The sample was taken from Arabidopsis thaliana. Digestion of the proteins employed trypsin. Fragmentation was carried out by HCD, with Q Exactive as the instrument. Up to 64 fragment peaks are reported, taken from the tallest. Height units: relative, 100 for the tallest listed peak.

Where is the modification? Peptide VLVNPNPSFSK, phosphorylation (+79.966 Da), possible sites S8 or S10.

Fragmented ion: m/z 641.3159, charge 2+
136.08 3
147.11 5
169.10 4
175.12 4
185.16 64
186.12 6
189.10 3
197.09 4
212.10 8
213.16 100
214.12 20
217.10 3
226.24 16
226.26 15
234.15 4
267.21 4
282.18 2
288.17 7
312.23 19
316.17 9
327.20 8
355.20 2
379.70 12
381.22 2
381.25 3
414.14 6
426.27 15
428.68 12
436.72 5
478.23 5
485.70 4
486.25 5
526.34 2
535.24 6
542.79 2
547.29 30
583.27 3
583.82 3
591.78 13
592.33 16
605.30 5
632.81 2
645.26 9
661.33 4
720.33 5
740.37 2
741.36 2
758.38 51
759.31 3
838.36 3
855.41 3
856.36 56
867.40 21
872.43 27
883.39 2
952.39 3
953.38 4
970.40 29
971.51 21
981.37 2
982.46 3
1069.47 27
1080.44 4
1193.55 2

ion(s): y2 at 234.15 and y3 at 381.22 | fits: S8 | does not fit: S10. VLVNPNPS[Phospho]FSK, with S8 as the site.

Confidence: fairly high
What each peak is: 147.11 = y1 | 185.16 = a2 | 186.12 = int. VN-CO | 212.10 = int. NP | 213.16 = b2 | 214.12 = int. VN | 234.15 = y2 | 312.23 = b3 | 327.20 = int. LVN | 379.70 = y7-H3PO4 2+ | 381.22 = y3 | 426.27 = b4 | 428.68 = y7 2+ | 436.72 = y8-H3PO4 2+ | 485.70 = y8 2+ | 486.25 = y9-H3PO4 2+ | 535.24 = y9 2+ | 542.79 = y10-H3PO4 2+ | 547.29 = y5-H3PO4 | 583.27 = y10-NH3 2+ | 591.78 = y10 2+ | 592.33 = prec-H3PO4 2+ | 632.81 = prec-NH3 2+ | 645.26 = y5 | 661.33 = y6-H3PO4 | 758.38 = y7-H3PO4 | 759.31 = y6 | 838.36 = y7-H2O | 856.36 = y7 | 872.43 = y8-H3PO4 | 952.39 = y8-H2O | 953.38 = y8-NH3 | 970.40 = y8 | 1069.47 = y9